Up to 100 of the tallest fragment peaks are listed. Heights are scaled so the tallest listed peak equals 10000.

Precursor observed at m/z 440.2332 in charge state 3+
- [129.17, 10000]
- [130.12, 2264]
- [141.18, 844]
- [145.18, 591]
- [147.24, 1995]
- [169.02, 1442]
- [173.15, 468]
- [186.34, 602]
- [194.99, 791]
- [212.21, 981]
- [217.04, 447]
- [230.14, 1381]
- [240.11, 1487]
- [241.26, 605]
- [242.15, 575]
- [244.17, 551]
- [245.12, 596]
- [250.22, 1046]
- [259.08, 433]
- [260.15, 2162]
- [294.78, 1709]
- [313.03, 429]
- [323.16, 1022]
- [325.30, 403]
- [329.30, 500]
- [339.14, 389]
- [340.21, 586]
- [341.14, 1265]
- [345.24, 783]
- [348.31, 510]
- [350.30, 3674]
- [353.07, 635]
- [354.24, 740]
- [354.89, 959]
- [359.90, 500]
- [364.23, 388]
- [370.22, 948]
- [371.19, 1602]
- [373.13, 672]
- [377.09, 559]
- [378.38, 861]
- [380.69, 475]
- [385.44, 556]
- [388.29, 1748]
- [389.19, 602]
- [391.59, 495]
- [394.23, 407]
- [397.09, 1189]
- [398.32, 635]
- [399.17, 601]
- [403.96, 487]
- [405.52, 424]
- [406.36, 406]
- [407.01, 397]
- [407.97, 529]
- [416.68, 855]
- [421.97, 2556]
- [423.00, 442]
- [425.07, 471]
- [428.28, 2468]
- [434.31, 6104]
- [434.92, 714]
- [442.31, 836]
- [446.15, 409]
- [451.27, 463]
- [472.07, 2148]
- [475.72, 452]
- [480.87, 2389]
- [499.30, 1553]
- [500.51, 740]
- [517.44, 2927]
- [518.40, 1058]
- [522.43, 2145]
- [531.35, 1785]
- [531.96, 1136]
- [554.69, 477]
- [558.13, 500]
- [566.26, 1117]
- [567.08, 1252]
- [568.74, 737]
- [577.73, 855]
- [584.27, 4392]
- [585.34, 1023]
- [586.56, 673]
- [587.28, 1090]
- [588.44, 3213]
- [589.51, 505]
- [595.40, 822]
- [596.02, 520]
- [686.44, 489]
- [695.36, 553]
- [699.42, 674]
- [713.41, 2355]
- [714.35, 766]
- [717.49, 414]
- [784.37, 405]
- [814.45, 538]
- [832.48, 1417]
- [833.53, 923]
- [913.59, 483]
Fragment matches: 147.24 -> y1, 260.15 -> y2, 388.29 -> y3, 517.44 -> y4, 588.44 -> y5, 294.78 -> y5^2, 717.49 -> y6, 832.48 -> y7, 416.68 -> y7^2, 480.87 -> y8^2, 531.35 -> y9^2, 354.89 -> y9^3, 567.08 -> y10^2, 378.38 -> y10^3, 595.40 -> y11^2, 129.17 -> y1-H2O, 499.30 -> y4-H2O, 350.30 -> y6-H2O^2, 169.02 -> b2-H2O, 341.14 -> b4-H2O, 584.27 -> b6-H2O, 230.14 -> a3, 240.11 -> b3-H2O or y6^3, 434.31 -> p-H2O^3, 389.19 -> y3 M+1, 518.40 -> y4 M+1, 585.34 -> b6-H2O M+1, 589.51 -> y5 M+1, 833.53 -> y7 M+1
Putative peptide: EGATKDEAEKLK
Match confidence: 0.99
Mods: none
Theoretical neutral mass: 1317.6776 Da
Precursor mass error: +0.1 ppm
Matched intensity: 52%
Cleavages seen: 11 of 11
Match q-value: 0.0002
Protein: Large ribosomal subunit protein bL12 (rplL, A9W8N7)
Location: 101-112
Organism: Methylorubrum extorquens

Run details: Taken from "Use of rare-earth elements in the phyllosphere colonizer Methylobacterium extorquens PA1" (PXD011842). The sample was taken from Methylorubrum extorquens PA1. enzyme=trypsin. Instrument: Orbitrap Fusion, HCD. Fragment m/z values are accurate only to about 0.5.